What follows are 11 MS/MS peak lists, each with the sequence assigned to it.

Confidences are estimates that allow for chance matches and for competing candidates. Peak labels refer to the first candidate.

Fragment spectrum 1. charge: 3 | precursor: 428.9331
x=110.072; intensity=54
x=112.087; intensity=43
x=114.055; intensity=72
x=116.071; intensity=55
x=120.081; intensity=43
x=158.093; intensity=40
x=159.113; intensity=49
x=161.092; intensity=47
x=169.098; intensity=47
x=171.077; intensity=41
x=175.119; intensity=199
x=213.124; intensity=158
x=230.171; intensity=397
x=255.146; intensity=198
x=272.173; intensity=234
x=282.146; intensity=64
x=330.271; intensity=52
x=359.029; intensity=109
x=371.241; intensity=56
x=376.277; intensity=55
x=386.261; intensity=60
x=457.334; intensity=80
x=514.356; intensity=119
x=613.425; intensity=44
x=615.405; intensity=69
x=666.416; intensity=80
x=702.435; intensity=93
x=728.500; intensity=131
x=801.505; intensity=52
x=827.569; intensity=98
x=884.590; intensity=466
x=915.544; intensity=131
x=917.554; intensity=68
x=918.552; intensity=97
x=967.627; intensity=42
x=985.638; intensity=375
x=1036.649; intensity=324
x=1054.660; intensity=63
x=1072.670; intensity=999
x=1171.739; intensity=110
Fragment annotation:
mz,ion
175.119,y1
272.173,y2
371.241,y3
728.500,y4
827.569,y5
884.590,y6
985.638,y7
1072.670,y8
1171.739,y9
114.055,b1
213.124,b2
158.093,y1-NH3
255.146,y2-NH3
967.627,y7-H2O
1054.660,y8-H2O
282.146,b3-H2O
457.334,internal-VK(+229.16)
514.356,internal-GVK(+229.16)
613.425,internal-GVK(+229.16)V
615.405,internal-TGVK(+229.16)
112.087,immonium R-NH3
230.171,whole tag
What it could be:
1. (+42.01)-AVSTGVK(+229.16)VPR (prob. 99%)

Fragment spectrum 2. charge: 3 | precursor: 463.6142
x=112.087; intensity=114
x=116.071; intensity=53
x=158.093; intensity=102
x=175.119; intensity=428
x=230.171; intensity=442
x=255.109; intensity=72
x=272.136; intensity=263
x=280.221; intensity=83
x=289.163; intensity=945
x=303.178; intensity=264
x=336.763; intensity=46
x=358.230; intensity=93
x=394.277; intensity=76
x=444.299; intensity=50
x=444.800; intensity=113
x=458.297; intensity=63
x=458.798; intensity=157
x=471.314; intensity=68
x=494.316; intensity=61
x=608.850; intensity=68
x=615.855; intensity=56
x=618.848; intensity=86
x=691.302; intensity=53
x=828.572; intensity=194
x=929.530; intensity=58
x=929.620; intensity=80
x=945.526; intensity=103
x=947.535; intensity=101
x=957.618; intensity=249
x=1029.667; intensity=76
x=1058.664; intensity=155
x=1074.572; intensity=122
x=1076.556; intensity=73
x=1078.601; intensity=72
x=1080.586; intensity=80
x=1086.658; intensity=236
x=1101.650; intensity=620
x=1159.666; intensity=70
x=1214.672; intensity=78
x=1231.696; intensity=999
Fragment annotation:
mz,ion
175.119,y1
303.178,y2
358.230,b2
471.314,b3
828.572,b4
957.618,b5
1086.658,b6
158.093,y1-NH3
929.620,a5
1058.664,a6
112.087,immonium R-NH3
230.171,whole tag
What it could be:
1. (+229.16)-GALK(+229.16)EEQR (prob. 99%)

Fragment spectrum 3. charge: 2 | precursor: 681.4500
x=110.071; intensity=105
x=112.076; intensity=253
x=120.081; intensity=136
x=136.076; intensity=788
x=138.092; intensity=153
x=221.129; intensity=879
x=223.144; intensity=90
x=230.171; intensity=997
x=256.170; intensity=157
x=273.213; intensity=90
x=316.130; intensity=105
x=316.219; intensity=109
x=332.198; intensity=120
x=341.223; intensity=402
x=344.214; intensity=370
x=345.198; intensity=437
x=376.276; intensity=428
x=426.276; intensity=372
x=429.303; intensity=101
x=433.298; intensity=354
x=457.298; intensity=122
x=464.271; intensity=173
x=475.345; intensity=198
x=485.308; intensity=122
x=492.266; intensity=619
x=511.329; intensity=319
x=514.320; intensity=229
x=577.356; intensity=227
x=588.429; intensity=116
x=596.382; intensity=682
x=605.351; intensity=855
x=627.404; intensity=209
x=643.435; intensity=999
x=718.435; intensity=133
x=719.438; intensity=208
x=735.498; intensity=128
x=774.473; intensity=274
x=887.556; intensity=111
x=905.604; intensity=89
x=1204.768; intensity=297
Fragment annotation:
mz,ion
376.276,y1
475.345,y2
588.429,y3
735.498,y4
905.604,y6
344.214,b1
457.298,b2
514.320,b3
627.404,b4
774.473,b5
887.556,b6
316.219,a1
429.303,a2
120.081,immonium F
230.171,whole tag
What it could be:
1. (+229.16)-NLGLFIVK(+229.16) (prob. 99%)

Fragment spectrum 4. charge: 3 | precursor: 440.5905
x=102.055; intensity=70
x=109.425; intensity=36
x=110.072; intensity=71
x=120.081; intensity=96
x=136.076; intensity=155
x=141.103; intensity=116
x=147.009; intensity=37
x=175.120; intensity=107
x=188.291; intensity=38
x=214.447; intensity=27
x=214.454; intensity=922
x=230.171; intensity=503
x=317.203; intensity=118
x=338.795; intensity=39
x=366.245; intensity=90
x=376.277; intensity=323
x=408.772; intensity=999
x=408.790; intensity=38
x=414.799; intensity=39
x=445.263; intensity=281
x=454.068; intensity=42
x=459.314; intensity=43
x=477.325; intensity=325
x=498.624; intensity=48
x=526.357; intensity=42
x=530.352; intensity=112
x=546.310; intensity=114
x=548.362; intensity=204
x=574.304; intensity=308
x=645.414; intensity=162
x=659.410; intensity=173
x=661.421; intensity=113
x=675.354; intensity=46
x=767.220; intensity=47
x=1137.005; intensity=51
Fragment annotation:
mz,ion
376.277,y1
477.325,y2
548.362,y3
645.414,y4
317.203,b1
445.263,b2
574.304,b3
675.354,b4
459.314,y2-H2O
530.352,y3-H2O
546.310,a3
102.055,immonium E
230.171,whole tag
What it could be:
1. (+229.16)-SQETPATK(+229.16) (prob. 99%)

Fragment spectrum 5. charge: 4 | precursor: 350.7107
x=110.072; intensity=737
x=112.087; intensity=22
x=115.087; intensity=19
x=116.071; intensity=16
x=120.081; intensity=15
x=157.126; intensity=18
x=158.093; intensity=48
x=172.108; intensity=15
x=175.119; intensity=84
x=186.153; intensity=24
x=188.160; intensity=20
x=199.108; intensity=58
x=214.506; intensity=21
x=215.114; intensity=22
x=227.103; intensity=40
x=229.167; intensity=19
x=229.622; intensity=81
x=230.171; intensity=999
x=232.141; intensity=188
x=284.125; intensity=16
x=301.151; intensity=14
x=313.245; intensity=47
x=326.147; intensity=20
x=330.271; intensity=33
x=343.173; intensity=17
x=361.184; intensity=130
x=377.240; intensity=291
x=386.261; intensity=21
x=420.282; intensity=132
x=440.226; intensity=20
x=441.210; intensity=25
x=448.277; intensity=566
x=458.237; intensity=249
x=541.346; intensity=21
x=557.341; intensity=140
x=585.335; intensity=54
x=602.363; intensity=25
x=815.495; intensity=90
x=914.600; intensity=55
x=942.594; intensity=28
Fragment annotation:
mz,ion
175.119,y1
232.141,y2
361.184,y3
458.237,y4
229.622,y4^2
815.495,y5
377.240,b1
448.277,b2
585.335,b3
942.594,b4
158.093,y1-NH3
215.114,y2-NH3
343.173,y3-H2O
440.226,y4-H2O
441.210,y4-NH3
420.282,a2
557.341,a3
914.600,a4
199.108,internal-PE-CO
227.103,internal-PE
284.125,internal-PEG
110.072,immonium H
112.087,immonium R-NH3
120.081,immonium F
230.171,whole tag
What it could be:
1. (+229.16)-FAHK(+229.16)PEGR (prob. 99%)

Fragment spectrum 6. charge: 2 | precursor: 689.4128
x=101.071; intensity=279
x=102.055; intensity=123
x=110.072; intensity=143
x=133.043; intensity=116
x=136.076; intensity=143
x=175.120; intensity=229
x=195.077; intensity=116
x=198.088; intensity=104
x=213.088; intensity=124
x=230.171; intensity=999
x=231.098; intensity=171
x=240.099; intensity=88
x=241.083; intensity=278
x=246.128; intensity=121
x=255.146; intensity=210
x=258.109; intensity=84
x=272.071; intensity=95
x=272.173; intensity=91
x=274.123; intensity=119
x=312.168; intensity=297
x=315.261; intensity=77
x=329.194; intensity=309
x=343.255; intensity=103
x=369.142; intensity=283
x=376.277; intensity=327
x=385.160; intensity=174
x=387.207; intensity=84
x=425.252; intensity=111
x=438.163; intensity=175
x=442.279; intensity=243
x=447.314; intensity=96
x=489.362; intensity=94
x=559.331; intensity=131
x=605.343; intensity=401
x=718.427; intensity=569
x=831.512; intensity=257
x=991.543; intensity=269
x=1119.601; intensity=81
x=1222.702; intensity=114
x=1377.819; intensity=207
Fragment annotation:
mz,ion
376.277,y1
447.314,y2
343.255,b1
559.331,b3
315.261,a1
1377.819,p
102.055,immonium E
133.043,immonium C(cam)
230.171,whole tag
What it could be:
1. (+229.16)-LSEIC(+57.02)VAK(+229.16) (prob. 90%)

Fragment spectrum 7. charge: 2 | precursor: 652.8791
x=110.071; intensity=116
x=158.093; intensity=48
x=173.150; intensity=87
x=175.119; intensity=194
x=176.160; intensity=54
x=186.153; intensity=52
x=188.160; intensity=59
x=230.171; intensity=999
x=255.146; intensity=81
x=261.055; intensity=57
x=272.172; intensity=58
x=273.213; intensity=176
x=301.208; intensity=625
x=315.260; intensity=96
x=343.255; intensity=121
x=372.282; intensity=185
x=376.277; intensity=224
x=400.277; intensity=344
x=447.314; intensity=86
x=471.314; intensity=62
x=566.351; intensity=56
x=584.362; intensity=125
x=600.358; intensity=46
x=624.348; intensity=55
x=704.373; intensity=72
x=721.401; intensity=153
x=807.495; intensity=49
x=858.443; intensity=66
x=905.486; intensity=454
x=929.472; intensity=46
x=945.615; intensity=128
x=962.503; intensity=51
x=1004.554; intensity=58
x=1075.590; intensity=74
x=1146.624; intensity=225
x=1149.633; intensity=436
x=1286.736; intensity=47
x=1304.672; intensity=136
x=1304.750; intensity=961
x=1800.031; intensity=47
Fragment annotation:
mz,ion
376.277,y1
447.314,y2
962.503,y6
343.255,b1
471.314,b2
600.358,b3
858.443,b5
929.472,b6
315.260,a1
1304.750,p
230.171,whole tag
What it could be:
1. (+229.16)-LQEEEAK(+229.16) (prob. 90%)

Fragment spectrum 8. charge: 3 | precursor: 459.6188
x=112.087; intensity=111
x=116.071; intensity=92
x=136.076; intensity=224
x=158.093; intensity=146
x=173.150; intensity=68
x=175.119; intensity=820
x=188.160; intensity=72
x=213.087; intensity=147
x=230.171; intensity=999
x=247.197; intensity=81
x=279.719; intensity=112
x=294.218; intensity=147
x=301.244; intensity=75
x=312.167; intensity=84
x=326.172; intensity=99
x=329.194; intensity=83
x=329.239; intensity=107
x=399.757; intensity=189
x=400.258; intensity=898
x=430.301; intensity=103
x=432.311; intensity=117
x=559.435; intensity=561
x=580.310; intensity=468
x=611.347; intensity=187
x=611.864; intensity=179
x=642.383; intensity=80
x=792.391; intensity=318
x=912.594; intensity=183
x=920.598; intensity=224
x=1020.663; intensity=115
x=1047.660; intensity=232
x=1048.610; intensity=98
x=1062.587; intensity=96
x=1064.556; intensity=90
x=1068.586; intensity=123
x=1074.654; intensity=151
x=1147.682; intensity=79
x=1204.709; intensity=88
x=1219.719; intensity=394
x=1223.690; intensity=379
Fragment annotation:
mz,ion
175.119,y1
329.194,y3
1048.610,y7
329.239,b1
920.598,b4
158.093,y1-NH3
312.167,y3-NH3
301.244,a1
112.087,immonium R-NH3
230.171,whole tag
What it could be:
1. (+229.16)-VFSK(+229.16)QPGR (prob. 95%)

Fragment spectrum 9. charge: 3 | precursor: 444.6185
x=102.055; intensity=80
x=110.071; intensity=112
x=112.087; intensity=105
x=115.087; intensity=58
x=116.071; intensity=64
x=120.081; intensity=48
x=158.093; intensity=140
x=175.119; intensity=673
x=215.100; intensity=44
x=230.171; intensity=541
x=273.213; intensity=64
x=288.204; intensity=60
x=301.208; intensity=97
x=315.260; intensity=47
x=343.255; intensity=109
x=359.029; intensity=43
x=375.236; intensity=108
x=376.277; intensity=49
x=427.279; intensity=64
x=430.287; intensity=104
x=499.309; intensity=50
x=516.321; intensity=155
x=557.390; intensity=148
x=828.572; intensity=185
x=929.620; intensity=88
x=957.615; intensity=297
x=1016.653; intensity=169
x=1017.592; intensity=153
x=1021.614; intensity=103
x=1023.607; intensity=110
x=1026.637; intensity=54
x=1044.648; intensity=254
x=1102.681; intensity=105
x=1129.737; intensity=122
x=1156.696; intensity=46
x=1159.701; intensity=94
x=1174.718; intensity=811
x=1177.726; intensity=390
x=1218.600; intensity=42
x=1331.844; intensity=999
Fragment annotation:
mz,ion
175.119,y1
288.204,y2
375.236,y3
516.321,y7^2
301.208,b1
828.572,b4
957.615,b5
1044.648,b6
158.093,y1-NH3
1026.637,b6-H2O
273.213,a1
929.620,a5
1016.653,a6
1331.844,p
102.055,immonium E
112.087,immonium R-NH3
230.171,whole tag
What it could be:
1. (+229.16)-ALGK(+229.16)ESLR (prob. 99%)

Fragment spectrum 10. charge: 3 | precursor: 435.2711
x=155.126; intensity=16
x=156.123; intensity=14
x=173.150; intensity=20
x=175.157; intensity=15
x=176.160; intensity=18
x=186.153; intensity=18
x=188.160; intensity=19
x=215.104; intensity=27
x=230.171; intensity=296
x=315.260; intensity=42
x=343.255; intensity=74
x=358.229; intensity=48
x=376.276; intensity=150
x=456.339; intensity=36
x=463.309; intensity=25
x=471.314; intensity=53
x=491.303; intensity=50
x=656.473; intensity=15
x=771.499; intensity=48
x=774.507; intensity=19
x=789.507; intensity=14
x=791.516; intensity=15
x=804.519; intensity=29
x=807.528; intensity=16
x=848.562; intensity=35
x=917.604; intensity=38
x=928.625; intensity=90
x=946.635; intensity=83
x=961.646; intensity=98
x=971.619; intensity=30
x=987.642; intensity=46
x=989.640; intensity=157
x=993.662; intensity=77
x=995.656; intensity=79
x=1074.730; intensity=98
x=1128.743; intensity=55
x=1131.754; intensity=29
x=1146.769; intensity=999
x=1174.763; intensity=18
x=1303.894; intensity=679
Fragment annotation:
mz,ion
376.276,y1
463.309,y2
358.229,b1
471.314,b2
230.171,whole tag
What it could be:
1. (+229.16)-QLIQESK(+229.16) (prob. 90%)

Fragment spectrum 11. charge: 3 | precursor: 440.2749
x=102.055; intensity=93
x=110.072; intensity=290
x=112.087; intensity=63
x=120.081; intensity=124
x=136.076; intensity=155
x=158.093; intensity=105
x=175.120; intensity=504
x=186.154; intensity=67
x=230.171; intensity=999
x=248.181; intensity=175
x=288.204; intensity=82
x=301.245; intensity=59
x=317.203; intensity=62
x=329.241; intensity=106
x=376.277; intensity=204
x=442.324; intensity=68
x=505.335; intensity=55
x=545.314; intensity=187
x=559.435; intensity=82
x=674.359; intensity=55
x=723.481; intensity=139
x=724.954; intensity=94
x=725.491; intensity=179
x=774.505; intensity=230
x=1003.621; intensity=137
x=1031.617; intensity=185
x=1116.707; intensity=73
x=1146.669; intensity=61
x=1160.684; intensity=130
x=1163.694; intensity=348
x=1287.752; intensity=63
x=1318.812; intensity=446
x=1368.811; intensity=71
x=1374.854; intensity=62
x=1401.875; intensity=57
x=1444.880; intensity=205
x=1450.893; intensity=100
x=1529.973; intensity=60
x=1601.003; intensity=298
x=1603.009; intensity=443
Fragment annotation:
mz,ion
175.120,y1
288.204,y2
774.505,y4
317.203,b1
545.314,b3
674.359,b4
1031.617,b5
158.093,y1-NH3
1003.621,a5
1318.812,p
102.055,immonium E
112.087,immonium R-NH3
230.171,whole tag
What it could be:
1. (+229.16)-SLDEK(+229.16)LR (prob. 98%)

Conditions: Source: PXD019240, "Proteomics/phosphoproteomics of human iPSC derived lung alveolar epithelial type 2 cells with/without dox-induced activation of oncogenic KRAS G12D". Source species: Homo sapiens. Digestion enzyme: trypsin. Tandem mass spectra were obtained on Q Exactive HF-X. Fragment m/z values are singly charged equivalents where a charge could be assigned, and as recorded otherwise.